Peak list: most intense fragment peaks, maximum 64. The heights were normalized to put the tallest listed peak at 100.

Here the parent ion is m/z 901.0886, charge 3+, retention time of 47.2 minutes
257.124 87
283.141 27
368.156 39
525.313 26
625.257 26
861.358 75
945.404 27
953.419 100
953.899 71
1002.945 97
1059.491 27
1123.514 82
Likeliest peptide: GAAGAQGALVAIANSGSQASDAAHTM[+15.9949]SDR
ID confidence: strong, 90%
Not ruled out: none found
PTMs: oxidation on M26
Theoretical neutral mass: 2700.2522 Da
Precursor error: -3.0 ppm
Backbone bonds with an ion: 7 of 28
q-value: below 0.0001
Protein: PPE family domain-containing protein (RAM_44900, A0A9R0P739)
Protein positions: 111-139
Organism: Amycolatopsis mediterranei
Measured neutral mass: 2700.244 Da
Fragment assignments: 257.124 b4, 625.257 y5, 861.358 y17++, 953.419 y19++, 1002.945 y20++, 1059.491 y21++, 1123.514 y23++

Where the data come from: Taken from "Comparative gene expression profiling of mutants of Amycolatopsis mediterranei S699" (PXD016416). Sampled organism(s): Amycolatopsis mediterranei S699. Sample details: material: cells. Proteins were digested with trypsin. The spectra were recorded on Q Exactive.